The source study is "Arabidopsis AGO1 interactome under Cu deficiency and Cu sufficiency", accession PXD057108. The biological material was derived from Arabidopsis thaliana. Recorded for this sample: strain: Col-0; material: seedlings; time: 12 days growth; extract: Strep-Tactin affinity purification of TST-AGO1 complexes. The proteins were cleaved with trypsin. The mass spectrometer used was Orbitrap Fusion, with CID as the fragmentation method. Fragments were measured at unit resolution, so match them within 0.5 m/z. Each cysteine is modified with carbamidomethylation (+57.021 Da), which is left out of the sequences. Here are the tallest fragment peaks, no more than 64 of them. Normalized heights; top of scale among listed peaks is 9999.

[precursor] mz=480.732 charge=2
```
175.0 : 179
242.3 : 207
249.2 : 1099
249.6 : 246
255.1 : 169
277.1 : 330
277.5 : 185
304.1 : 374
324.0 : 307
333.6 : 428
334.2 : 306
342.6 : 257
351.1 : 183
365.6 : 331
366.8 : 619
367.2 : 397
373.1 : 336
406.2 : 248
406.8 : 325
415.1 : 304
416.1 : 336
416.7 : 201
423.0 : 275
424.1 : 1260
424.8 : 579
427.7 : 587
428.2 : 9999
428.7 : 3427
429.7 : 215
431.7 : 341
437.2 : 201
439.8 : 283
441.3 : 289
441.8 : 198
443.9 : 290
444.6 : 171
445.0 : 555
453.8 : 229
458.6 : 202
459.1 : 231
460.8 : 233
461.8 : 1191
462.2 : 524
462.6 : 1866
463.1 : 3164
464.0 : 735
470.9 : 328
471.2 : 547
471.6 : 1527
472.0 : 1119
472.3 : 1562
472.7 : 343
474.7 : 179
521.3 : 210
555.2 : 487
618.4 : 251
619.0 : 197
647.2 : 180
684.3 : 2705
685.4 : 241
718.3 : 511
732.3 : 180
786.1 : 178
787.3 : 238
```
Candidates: {"LYENHER": "near certain, 98%"}
Monoisotopic mass: 959.4461 Da; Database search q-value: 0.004; Observed mass: 959.449 Da
Matched peaks: 304.1 -> y2 | 441.3 -> y3 | 555.2 -> y4 | 684.3 -> y5 | 277.1 -> b2 | 406.2 -> b3 | 249.2 -> a2 | 424.1 -> y6^2 or y3-NH3 | 471.6 -> precursor-H2O^2 | 685.4 -> y5 13C